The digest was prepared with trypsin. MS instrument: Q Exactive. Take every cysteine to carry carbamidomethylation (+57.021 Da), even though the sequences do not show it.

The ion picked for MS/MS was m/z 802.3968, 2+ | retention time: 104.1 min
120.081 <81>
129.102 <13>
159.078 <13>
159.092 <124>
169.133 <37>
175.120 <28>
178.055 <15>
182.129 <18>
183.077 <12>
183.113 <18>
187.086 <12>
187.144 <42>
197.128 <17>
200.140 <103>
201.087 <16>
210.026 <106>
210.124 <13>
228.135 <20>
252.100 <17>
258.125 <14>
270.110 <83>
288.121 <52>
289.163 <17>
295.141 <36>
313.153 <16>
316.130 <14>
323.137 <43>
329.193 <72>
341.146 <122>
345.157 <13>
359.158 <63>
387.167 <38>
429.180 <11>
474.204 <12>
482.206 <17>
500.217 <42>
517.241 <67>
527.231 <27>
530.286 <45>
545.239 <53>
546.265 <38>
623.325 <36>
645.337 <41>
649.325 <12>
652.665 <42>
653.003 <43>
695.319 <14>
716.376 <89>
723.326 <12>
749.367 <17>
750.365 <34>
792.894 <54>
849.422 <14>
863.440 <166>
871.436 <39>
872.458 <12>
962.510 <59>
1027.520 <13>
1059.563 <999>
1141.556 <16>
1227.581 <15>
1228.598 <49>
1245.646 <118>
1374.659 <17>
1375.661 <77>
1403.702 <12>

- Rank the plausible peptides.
  EASAWPVFAVQEGGR
Posterior probability: 0.99

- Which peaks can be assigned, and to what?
  1059.56 = y10 | 863.44 = y8 | 159.09 = imm. W | 341.15 = b4-H2O | 1245.65 = y11 | 200.14 = int. VQ-CO | 716.38 = y7 | 270.11 = b3-H2O | 120.08 = imm. F | 517.24 = a5 | 359.16 = b4 | 962.51 = y9 | 545.24 = b5 | 288.12 = b3 | 530.29 = y10++ | 645.34 = y6 | 546.27 = y5 | 169.13 = int. PV-CO | 623.33 = y11++ | 175.12 = y1 | 527.23 = b5-H2O | 228.14 = int. VQ | 197.13 = int. PV | 289.16 = y3 | 201.09 = b2 | 258.13 = int. AW | 345.16 = int. SAW | 159.08 = int. AS | 1403.70 = y13 | 183.08 = b2-H2O

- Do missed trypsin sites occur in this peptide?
  None present.

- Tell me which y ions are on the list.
  y1, y3, y5, y6, y7, y8, y9, y10, y11 and y13.

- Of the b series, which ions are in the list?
  b2, b3, b4 and b5.

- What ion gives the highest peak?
  The peak at m/z 1059.563 is assigned to y10, which represents the last 10 residues (PVFAVQEGGR), charge 1+.